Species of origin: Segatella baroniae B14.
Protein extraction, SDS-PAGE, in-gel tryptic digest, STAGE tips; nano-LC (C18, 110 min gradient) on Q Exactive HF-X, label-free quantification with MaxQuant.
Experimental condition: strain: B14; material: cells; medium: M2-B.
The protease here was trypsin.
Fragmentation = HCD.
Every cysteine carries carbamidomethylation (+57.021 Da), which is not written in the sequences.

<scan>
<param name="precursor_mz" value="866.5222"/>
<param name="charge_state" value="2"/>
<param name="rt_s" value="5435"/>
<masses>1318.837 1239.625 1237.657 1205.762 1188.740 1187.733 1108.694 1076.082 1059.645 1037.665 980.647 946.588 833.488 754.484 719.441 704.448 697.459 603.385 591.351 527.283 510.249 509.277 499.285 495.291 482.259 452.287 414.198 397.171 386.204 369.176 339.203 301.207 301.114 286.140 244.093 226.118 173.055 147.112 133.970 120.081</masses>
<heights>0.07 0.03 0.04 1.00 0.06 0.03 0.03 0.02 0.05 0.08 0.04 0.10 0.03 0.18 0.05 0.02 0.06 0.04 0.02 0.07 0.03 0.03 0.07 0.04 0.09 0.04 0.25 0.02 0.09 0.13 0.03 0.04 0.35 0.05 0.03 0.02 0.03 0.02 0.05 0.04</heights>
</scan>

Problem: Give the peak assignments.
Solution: 147.11 is y1, 697.46 is y6, 754.48 is y7, 980.65 is y9, 1037.67 is y10, 1108.69 is y11, 1205.76 is y12, 603.39 is y12^2, 1318.84 is y13, 173.06 is b2, 301.11 is b3, 414.20 is b4, 527.28 is b5, 1188.74 is y12-17, 397.17 is b4-17, 509.28 is b5-18, 510.25 is b5-17, 386.20 is a4, 499.29 is a5, 226.12 is int(PAG), 244.09 is int(DQ), 339.20 is int(LPAG), 452.29 is int(QLLP)

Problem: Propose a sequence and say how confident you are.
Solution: GDQLLPAGLLGPLNILK
Chance of being right: 0.99